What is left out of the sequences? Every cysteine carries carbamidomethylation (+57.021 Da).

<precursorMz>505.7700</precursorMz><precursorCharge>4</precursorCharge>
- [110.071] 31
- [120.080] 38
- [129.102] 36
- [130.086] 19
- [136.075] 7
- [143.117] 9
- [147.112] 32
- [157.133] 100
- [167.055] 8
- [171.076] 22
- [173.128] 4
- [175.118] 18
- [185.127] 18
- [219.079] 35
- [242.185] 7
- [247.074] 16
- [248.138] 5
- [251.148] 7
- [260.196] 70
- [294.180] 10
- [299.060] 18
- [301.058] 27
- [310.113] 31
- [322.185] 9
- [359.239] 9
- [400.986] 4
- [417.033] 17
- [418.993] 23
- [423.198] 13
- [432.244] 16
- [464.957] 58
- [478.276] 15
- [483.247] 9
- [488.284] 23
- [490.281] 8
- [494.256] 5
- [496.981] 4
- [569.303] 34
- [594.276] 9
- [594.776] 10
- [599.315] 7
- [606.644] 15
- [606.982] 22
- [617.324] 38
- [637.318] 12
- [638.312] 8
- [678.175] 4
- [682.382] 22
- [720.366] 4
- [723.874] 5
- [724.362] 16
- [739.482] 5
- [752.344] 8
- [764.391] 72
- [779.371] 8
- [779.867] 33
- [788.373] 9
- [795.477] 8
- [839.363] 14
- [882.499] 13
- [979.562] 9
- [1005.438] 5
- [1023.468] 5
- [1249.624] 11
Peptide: AIQFLHQDSPSLIHGDIK via the M+1 peak 85%
Modified residues: none | Theoretical neutral mass: 2018.0585 Da | Bonds covered: 10 of 17 | Organism: Homo sapiens | Precursor neutral mass: 2019.051 Da (M+1 peak)
Assignments: imm H (110.071), imm F (120.080), y1-H2O (129.102), y1-NH3 (130.086), y1 (147.112), a2 (157.133), b2 (185.127), y2-H2O (242.185), y2 (260.196), HGD internal (310.113), IHGD internal (423.198), y4 (432.244), y9^2 (490.281), y5 (569.303), y6 (682.382), y13^2 (723.874), y7 (795.477), y8 (882.499), y9 (979.562)

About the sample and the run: The biological source of the sample is Homo sapiens. Digestion of the proteins employed trypsin. How were the ions fragmented? By HCD.